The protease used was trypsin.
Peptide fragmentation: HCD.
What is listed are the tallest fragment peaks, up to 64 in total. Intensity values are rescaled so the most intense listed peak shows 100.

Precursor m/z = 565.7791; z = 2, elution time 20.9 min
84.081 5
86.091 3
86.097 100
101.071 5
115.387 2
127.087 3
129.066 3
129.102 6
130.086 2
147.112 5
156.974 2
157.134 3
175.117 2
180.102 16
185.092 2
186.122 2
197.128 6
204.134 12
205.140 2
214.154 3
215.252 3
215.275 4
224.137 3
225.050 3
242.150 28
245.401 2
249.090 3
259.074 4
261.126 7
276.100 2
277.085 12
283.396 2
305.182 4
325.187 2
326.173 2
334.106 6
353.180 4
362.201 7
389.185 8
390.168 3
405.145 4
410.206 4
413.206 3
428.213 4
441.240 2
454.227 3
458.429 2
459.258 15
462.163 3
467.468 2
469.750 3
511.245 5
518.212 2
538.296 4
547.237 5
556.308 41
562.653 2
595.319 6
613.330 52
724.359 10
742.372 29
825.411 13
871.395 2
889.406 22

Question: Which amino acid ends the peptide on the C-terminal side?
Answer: K = lysine.

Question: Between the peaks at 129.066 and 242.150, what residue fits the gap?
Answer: The gap is 113.084, which matches leucine or isoleucine (L/I), residue mass 113.084.

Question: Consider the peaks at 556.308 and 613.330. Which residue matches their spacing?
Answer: Here the gap is 57.022, a match for glycine (G) with its residue mass of 57.021.

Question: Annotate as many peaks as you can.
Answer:
mz,ion
147.112,y1
204.134,y2
305.182,y3
362.201,y4
459.258,y5
556.308,y6
613.330,y7
742.372,y8
889.406,y9
129.066,b2
242.150,b3
389.185,b4
129.102,y1-18
130.086,y1-17
186.122,y2-18
441.240,y5-18
538.296,y6-18
595.319,y7-18
724.359,y8-18
825.411,y9-64
871.395,y9-18
224.137,b3-18
325.187,b4-64
454.227,b5-64
101.071,a2
214.154,a3
249.090,internal-M[+15.9949]E-28
259.074,internal-M[+15.9949]E-18
261.126,internal-IM[+15.9949]
277.085,internal-M[+15.9949]E
334.106,internal-M[+15.9949]EG
353.180,internal-PPGT
390.168,internal-IM[+15.9949]E
84.081,K-17 immonium
86.097,L/I immonium

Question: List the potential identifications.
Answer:
1. GAIM[+15.9949]EGPPGTGK: very high

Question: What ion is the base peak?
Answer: m/z 86.097, ion L/I immonium, the immonium ion of leucine or isoleucine.